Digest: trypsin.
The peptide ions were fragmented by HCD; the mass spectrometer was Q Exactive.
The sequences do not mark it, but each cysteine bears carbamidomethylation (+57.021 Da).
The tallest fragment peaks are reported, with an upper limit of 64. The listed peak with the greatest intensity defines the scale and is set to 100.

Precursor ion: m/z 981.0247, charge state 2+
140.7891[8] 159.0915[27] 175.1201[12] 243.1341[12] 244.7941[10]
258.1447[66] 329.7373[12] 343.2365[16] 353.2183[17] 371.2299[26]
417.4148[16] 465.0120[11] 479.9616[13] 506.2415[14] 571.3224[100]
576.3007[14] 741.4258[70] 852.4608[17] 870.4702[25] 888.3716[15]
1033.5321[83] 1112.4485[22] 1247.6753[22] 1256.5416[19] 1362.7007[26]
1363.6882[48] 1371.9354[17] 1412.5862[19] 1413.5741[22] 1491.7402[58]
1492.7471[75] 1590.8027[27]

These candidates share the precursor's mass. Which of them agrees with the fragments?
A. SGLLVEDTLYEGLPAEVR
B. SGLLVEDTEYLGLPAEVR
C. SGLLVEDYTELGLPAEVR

Answer: A
Matched b and y ion counts: 12 for A, 10 for B and 10 for C.

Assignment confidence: 90%
What each peak is: 175.1201 = y(1), 258.1447 = b(3), 343.2365 = a(4), 353.2183 = b(4)-H2O, 371.2299 = b(4), 571.3224 = y(5), 741.4258 = y(7), 852.4608 = y(15)++, 870.4702 = y(8), 1033.5321 = y(9), 1247.6753 = y(11), 1362.7007 = y(12), 1491.7402 = y(13), 1492.7471 = y(13) 13C, 1590.8027 = y(14)